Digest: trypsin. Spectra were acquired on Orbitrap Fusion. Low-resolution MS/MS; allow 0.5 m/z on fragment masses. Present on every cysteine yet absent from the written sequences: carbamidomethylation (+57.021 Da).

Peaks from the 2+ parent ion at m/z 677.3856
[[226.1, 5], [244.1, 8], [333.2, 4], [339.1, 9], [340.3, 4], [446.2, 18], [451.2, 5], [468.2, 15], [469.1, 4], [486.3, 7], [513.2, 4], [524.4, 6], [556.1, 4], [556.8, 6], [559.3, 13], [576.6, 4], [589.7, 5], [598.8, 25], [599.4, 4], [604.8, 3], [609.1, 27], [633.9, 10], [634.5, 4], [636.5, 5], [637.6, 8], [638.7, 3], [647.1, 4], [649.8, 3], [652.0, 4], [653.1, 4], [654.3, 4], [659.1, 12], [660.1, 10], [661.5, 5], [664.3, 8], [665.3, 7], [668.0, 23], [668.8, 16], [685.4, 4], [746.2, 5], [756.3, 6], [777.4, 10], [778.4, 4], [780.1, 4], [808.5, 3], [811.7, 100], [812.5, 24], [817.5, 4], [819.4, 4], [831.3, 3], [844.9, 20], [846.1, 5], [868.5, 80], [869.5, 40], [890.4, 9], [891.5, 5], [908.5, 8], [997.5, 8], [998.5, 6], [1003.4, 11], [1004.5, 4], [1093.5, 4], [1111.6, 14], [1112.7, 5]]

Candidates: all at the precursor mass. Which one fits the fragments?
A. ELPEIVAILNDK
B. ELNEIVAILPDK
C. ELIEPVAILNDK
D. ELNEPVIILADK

D, ELNEPVIILADK. b and y ions with a match: 4 for A, 6 for B, 4 for C and 9 for D.

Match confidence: 99%
Annotated peaks: 244.1 (y2-H2O) | 333.2 (y3) | 339.1 (b3-H2O) | 446.2 (y4) | 468.2 (b4-H2O) | 486.3 (b4) | 559.3 (y5) | 664.3 (b6-H2O) | 777.4 (b7-H2O) | 868.5 (y8) | 869.5 (y8 13C) | 890.4 (b8-H2O) | 908.5 (b8) | 997.5 (y9) | 998.5 (y9 13C) | 1093.5 (y10-H2O) | 1111.6 (y10) | 1112.7 (y10 13C)